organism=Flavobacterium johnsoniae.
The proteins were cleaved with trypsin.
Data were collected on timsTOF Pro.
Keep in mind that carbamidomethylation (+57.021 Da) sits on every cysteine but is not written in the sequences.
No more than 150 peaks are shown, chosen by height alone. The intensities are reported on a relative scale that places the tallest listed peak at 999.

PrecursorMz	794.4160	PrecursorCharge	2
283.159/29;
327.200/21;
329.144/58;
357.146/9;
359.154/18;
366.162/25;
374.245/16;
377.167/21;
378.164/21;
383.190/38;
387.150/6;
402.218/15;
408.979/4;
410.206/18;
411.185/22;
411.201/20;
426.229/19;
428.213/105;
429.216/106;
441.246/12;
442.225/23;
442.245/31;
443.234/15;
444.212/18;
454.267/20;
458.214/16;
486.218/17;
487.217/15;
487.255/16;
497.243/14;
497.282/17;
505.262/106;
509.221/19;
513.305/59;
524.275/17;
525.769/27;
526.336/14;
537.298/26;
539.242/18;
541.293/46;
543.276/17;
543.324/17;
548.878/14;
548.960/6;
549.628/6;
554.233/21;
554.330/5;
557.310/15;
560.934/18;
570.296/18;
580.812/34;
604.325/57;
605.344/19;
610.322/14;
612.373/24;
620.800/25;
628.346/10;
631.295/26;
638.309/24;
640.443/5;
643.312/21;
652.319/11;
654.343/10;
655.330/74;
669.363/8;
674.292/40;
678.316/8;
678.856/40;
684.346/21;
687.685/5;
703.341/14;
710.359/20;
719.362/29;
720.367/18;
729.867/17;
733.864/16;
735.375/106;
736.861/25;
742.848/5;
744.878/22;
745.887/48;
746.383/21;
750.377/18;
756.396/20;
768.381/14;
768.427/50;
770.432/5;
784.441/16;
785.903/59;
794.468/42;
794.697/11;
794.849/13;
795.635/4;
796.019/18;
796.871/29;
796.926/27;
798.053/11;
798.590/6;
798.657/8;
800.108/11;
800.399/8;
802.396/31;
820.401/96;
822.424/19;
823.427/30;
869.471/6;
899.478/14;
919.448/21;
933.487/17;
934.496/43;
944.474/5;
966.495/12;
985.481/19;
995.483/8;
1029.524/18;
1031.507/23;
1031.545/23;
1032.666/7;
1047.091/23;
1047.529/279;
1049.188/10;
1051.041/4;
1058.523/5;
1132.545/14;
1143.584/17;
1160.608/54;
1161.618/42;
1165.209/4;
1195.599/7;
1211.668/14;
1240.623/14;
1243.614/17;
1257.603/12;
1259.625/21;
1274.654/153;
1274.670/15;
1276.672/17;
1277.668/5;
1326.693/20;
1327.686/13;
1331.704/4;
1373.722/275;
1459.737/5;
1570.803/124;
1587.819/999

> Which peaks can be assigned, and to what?
int VNI 327.20; int DVN 329.14; y3-H2O 359.15; y3 377.17; b4-H2O 410.21; b4-NH3 411.19; b4 428.21; int VNIN 441.25; y4-H2O 487.26; y4 505.26; a5 513.31; y9^2 524.28; b5 541.29; y10^2 580.81; y5 604.33; b6-NH3 638.31; b6 655.33; y12-NH3^2 678.86; y6 719.36; y6 isotope 720.37; y13^2 744.88; b7 768.43; precursor-NH3^2 785.90; y7-H2O 802.40; y7 820.40; b8 869.47; y8 933.49; b9-H2O 966.50; y9-H2O 1029.52; y9 1047.53; y10-NH3 1143.58; y10 1160.61; y10 isotope 1161.62; b11 1211.67; y11 1274.65; b12 1326.69; b12 isotope 1327.69; y12 1373.72; precursor 1587.82

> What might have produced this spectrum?
VDVNINLTDVKDDK [confident, 99%]

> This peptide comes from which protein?
Predicted metalloprotease, contains C-terminal PDZ domain (SAMN05444388_105107, A0A1M5NS18), residues 29 to 42.